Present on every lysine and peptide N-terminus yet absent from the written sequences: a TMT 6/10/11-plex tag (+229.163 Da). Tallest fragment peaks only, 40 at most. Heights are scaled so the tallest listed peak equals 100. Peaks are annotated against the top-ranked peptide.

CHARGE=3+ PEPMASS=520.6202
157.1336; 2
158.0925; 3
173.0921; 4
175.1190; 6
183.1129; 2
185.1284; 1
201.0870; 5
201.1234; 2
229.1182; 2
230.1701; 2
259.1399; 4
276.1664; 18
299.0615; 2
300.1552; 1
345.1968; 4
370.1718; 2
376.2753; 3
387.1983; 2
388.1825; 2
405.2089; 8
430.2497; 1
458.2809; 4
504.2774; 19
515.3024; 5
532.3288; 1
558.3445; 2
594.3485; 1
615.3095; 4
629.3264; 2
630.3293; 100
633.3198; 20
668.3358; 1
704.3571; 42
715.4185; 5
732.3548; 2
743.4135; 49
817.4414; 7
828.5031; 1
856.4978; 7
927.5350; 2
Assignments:
int. LA-CO 157.1336
y1-NH3 158.0925
int. AE-CO 173.0921
y1 175.1190
int. LA 185.1284
int. AE 201.0870
int. DL-CO 201.1234
int. DL 229.1182
whole tag 230.1701
y2-NH3 259.1399
y2 276.1664
int. AEV 300.1552
b1 345.1968
y3-H2O 387.1983
y3-NH3 388.1825
y3 405.2089
b2 458.2809
y4 504.2774
b3 515.3024
y5-H2O 615.3095
b4 630.3293
y5 633.3198
y6 704.3571
a5 715.4185
b5 743.4135
y7 817.4414
a6 828.5031
b6 856.4978
b7 927.5350
Top candidate: DLGDLLAEVETR
How sure: firm, 99%
Calculated monoisotopic mass: 1558.8405 Da; Precursor error: -1.1 ppm; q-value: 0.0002; Protein match: Ciz1 zinc finger protein, isoform A (Ciz1, Q9VT61); Residues: 781-792; Protein's organism: Drosophila melanogaster; Precursor neutral mass: 1558.839 Da; Residues the ladder does not order: none

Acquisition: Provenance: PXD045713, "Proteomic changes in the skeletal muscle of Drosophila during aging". Source species: Drosophila melanogaster. Sample details: run type: fraction series; strain: w1118; material: thorax (skeletal muscle), male; mixed conditions: age 1 week and 8 weeks; fraction: 13. Digestion of the proteins employed trypsin. Mass spectrometer Orbitrap Fusion, fragmentation HCD.